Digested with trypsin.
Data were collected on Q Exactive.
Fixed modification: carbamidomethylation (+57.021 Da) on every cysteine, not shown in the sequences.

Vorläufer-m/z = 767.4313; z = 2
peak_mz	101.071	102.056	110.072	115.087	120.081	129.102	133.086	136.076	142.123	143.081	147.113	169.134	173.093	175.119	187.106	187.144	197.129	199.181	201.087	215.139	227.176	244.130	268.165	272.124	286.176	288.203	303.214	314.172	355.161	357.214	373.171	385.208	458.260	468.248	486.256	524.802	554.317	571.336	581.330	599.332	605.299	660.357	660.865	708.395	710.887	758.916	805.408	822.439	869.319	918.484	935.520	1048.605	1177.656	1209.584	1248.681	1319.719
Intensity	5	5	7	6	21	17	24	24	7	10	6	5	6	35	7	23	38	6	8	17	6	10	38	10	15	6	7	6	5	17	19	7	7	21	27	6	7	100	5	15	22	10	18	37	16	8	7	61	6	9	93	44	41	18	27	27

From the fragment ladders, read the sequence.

Given a precursor m/z of 767.4313 and a charge of 2+, the neutral mass equals 1532.848 Da.

y ladder, read from the C-terminal end, beginning with water plus a proton (19.018):
y1 175.119: +156.101 = R
y2 288.203: +113.084 = L/I
y4 571.336: +283.133 = a gap that could be P + W
y5 708.395: +137.059 = H
y6 822.439: +114.044 = N
y7 935.520: +113.081 = L/I
y8 1048.605: +113.085 = L/I
y9 1177.656: +129.051 = E
y10 1248.681: +71.025 = A
y11 1319.719: +71.038 = A
Delta (MH+ - last y): 214.14 = a gap that could be L/I + T

b series, N-terminal end first, starting from the mass of a proton (1.007):
b2 215.139: +214.132 = a gap that could be L/I + T
b3 286.176: +71.037 = A
b4 357.214: +71.038 = A
b5 486.256: +129.042 = E
b6 599.332: +113.076 = L/I

Partial sequence: (214.132 Da)AAELLNH(283.133 Da)LR. Mass does not tell L from I, so L stands for either.

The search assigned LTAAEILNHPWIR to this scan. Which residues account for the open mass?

LT accounts for the 214.132 gap (calc. 214.132).
PW accounts for the 283.133 gap (calc. 283.132).
Its calculated mass is 1532.846 Da, and the precursor gives 1532.848.

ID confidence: 99%
Fragment matches: 175.119 (y1), 288.203 (y2), 571.336 (y4), 708.395 (y5), 822.439 (y6), 935.520 (y7), 1048.605 (y8), 524.802 (y8(2+)), 1177.656 (y9), 1248.681 (y10), 1319.719 (y11), 660.357 (y11(2+)), 710.887 (y12(2+)), 215.139 (b2), 286.176 (b3), 357.214 (b4), 486.256 (b5), 599.332 (b6), 805.408 (y6-NH3), 918.484 (y7-NH3), 197.129 (b2-H2O), 268.165 (b3-H2O), 468.248 (b5-H2O), 581.330 (b6-H2O), 187.144 (a2), 458.260 (a5), 758.916 (precursor-NH3(2+)), 115.087 (int. AA-CO), 143.081 (int. AA), 173.093 (int. TA), 199.181 (int. IL-CO), 201.087 (int. AE), 227.176 (int. IL), 244.130 (int. TAA), 272.124 (int. AAE), 314.172 (int. AEI), 373.171 (int. TAAE), 385.208 (int. AAEI), 102.056 (immonium E), 110.072 (immonium H)